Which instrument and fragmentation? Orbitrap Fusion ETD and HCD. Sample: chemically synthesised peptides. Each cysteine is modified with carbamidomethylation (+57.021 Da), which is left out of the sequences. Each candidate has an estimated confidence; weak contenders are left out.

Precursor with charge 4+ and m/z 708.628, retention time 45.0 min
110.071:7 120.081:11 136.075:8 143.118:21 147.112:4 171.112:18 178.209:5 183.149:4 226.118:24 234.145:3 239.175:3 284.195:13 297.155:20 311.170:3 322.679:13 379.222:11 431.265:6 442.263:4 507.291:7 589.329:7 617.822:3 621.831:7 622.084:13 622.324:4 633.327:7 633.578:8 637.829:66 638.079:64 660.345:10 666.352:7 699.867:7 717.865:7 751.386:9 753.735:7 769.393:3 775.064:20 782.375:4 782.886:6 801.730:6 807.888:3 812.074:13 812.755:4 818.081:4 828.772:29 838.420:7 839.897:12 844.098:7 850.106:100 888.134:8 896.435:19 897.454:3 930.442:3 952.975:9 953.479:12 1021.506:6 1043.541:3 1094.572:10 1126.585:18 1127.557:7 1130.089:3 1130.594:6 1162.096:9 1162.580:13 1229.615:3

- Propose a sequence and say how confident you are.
  GIIPQAPLHLLDEDYLGQARHM(+15.99)LSK
Reliability: 0.99

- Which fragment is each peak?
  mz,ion
110.07,immonium H
136.08,immonium Y
143.12,a2
147.11,y1
171.11,b2
226.12,internal PQ
234.15,y2
284.20,b3
297.16,internal PQA
507.29,internal PQAPL
637.83,y22++++
638.08,y22++++ M+1
660.35,y11++
717.87,y12++
751.39,y19+++
775.06,y20+++
782.38,y13++
782.89,y13++ M+1
807.89,y14-CH4SO++
838.42,b15++
839.90,y14++
850.11,y22+++
896.44,y15++
952.98,y16++
953.48,y16++ M+1
1021.51,y17++
1043.54,y9
1094.57,y19-CH4SO++
1126.59,y19++
1130.09,y20-CH4SO++
1130.59,y20-CH4SO++ M+1
1162.10,y20++
1162.58,y20++ M+1